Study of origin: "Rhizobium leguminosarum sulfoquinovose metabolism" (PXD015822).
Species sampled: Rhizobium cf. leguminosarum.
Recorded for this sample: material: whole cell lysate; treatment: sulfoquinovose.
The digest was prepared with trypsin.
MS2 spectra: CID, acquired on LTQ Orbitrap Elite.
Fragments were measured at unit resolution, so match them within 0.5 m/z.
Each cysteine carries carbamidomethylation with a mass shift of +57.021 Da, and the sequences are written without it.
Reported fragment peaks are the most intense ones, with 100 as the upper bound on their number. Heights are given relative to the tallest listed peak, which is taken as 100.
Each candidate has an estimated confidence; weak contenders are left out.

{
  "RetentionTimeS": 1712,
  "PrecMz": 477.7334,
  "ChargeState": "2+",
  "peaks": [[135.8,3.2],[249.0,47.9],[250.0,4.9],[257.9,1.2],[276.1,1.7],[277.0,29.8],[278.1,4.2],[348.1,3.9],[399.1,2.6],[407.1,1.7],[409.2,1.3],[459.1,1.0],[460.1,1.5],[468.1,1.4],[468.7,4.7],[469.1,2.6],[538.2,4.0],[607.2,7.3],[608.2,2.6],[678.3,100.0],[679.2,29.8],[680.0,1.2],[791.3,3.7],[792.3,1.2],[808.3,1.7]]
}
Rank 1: YLAEAMEK, near certain, 99%
Elemental formula: C42H67N9O14S | Monoisotopic mass: 953.4528 Da | Error: -0.6 ppm | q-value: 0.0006 | Residues the ladder does not order: E4-A5
Explained peaks:
a(2)	249.0
y(2)	276.1
b(2)	277.0
b(3)	348.1
y(3)	407.1
prec-H2O^2	468.7
y(5)	607.2
y(5) M+1	608.2
y(6)	678.3
y(7)	791.3
y(7) M+1	792.3
b(7)	808.3